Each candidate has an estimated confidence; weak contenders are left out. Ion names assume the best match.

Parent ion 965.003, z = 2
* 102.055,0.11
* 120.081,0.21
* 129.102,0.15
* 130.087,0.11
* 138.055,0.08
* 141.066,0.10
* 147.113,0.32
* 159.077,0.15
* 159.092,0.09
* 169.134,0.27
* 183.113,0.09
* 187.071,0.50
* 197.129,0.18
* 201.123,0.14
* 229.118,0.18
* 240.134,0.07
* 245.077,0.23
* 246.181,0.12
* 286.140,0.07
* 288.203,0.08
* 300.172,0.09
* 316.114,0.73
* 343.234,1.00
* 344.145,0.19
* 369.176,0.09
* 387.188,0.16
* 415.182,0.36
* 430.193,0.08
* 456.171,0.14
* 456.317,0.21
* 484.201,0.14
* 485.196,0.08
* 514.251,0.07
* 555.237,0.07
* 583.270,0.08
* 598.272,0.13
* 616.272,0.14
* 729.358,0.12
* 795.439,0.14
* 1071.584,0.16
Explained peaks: 147.113: y1, 246.181: y2, 343.234: y3, 456.317: y4, 1071.584: y10, 187.071: b2, 316.114: b3, 415.182: b4, 514.251: b5, 129.102: y1-H2O, 130.087: y1-NH3, 583.270: b6-H2O, 159.077: a2, 387.188: a4, 169.134: internal-PV-CO, 197.129: internal-PV, 201.123: internal-EV-CO, 229.118: internal-EV, 245.077: internal-DE, 286.140: internal-GDL, 300.172: internal-LW, 344.145: internal-DEV, 102.055: immonium E, 159.092: immonium W
Peptide matches:
#1 ADEVVSASVGSGDLWIPVK [0.99]
Modifications: none; Elemental formula: C86H137N21O29; Matched intensity: 77%; Source protein: Disintegrin and metalloproteinase domain-containing protein 12 (ADAM12, O43184); Taxon: Homo sapiens

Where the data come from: Taxonomy: Homo sapiens. Digestion enzyme: trypsin. Acquired with HCD fragmentation.